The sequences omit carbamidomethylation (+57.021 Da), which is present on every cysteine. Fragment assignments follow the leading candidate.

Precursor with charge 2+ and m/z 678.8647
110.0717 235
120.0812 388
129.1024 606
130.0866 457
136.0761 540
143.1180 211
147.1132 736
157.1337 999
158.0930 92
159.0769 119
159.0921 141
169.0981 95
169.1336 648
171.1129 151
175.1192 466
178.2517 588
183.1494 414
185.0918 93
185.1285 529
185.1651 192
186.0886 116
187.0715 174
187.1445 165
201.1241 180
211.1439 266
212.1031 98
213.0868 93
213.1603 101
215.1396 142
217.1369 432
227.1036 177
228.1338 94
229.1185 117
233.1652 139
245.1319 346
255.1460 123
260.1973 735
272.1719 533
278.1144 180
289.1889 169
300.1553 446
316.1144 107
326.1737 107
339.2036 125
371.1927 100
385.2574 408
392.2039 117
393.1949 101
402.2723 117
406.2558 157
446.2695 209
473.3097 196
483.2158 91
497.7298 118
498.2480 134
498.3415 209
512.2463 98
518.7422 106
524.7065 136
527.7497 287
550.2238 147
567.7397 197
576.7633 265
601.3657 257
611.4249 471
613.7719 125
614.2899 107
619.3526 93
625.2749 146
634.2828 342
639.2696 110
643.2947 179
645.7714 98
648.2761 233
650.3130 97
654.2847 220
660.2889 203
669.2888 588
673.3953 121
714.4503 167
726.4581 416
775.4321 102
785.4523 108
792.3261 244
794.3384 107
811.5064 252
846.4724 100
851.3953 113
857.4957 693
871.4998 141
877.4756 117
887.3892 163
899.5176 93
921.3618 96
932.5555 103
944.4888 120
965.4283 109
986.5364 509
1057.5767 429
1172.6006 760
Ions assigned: 175.1192 y1, 272.1719 y2, 385.2574 y3, 498.3415 y4, 611.4249 y5, 726.4581 y6, 857.4957 y7, 986.5364 y8, 1057.5767 y9, 1172.6006 y10, 185.1285 b2, 300.1553 b3, 371.1927 b4, 158.0930 y1-NH3, 255.1460 y2-NH3, 157.1337 a2, 316.1144 int DAE
Best candidate: ALDAEMDLIIPR (0.99)
Calculated mass: 1355.7119 Da; Error: +2.2 ppm; Bonds covered: 10 of 11; Neutral mass: 1355.715 Da; Order taken from the database: A1-L2

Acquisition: The sample was obtained from Moorella thermoacetica ATCC 39073. Experimental condition: strain: ATCC 39073. Proteolysis was carried out with trypsin. How were the spectra acquired? On Orbitrap Fusion Lumos, using HCD.